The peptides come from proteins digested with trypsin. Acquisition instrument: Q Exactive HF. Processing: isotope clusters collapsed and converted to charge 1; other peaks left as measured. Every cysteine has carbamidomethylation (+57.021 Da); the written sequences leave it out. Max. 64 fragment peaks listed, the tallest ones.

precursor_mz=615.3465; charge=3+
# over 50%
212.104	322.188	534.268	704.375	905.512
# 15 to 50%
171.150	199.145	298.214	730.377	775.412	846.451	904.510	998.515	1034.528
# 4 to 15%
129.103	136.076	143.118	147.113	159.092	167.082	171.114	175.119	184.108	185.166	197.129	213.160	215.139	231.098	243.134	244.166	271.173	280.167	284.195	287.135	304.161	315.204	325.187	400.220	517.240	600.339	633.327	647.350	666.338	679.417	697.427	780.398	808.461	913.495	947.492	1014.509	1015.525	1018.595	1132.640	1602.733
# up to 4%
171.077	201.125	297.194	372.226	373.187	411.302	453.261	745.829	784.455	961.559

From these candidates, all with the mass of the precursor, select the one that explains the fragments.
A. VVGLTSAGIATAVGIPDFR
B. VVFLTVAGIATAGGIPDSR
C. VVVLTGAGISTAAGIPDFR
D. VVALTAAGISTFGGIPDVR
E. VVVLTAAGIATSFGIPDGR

Selected: C, VVVLTGAGISTAAGIPDFR. Compare the matched b and y ions: 6 for A, 2 for B, 13 for C, 2 for D and 4 for E.

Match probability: 99%
Peak labels: 175.119 = y1; 322.188 = y2; 534.268 = y4; 647.350 = y5; 704.375 = y6; 775.412 = y7; 846.451 = y8; 947.492 = y9; 1034.528 = y10; 199.145 = b2; 298.214 = b3; 411.302 = b4; 697.427 = b8; 517.240 = y4-NH3; 679.417 = b8-H2O; 171.150 = a2; 143.118 = internal-GI-CO; 171.114 = internal-GI; 185.166 = internal-VL-CO; 197.129 = internal-LT-H2O; 201.125 = internal-IS; 213.160 = internal-VL; 215.139 = internal-LT; 287.135 = internal-TGAG